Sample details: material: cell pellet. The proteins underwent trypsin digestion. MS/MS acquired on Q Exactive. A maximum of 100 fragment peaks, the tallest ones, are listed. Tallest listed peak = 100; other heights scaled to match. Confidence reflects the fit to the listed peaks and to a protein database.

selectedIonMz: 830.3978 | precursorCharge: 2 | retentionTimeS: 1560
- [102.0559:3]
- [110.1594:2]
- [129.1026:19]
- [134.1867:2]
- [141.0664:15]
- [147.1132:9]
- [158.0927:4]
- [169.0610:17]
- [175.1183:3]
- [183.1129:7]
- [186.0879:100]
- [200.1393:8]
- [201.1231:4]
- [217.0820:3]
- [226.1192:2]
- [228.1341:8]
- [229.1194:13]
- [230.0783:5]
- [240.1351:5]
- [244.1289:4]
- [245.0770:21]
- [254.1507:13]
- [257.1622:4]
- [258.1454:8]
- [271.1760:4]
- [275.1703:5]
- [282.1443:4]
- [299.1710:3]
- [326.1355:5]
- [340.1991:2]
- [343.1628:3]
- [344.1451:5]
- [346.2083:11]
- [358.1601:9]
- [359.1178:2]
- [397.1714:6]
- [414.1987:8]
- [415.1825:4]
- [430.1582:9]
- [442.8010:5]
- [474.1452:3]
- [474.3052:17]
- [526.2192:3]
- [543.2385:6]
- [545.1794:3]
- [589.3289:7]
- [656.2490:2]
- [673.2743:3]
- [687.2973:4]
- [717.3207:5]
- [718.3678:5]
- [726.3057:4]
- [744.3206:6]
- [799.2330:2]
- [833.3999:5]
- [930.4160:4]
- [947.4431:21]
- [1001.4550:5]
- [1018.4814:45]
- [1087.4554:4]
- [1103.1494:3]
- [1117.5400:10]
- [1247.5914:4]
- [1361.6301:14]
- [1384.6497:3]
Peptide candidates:
  ANIDEVANDEDKAQK [99%]
Elemental formula: C67H110N20O29
Calculated monoisotopic mass: 1658.7748 Da
Precursor mass error: +3.8 ppm
Explained intensity: 82%
Neutral mass: 1658.781 Da
Peak annotations: 102.0559 -> immonium E, 129.1026 -> y1-H2O, 147.1132 -> y1, 158.0927 -> a2, 169.0610 -> b2-NH3, 186.0879 -> b2, 200.1393 -> internal KA, 201.1231 -> internal ID-CO, 217.0820 -> internal DE-CO, 228.1341 -> internal NI, 229.1194 -> internal ID, 230.0783 -> internal ND, 244.1289 -> internal DK, 245.0770 -> internal DE, 257.1622 -> y2-H2O, 258.1454 -> y2-NH3, 271.1760 -> a3, 275.1703 -> y2, 282.1443 -> b3-NH3, 299.1710 -> b3, 326.1355 -> internal DEV-H2O, 343.1628 -> internal NID, 344.1451 -> internal DEV, 346.2083 -> y3, 358.1601 -> internal IDE, 359.1178 -> internal NDE, 397.1714 -> b4-NH3, 414.1987 -> b4, 415.1825 -> internal DEVA, 430.1582 -> internal ANDE, 474.1452 -> internal NDED, 474.3052 -> y4, 526.2192 -> b5-NH3, 543.2385 -> b5, 589.3289 -> y5, 718.3678 -> y6, 833.3999 -> y7, 930.4160 -> y8-NH3, 947.4431 -> y8, 1001.4550 -> y9-NH3, 1018.4814 -> y9, 1117.5400 -> y10, 1361.6301 -> y12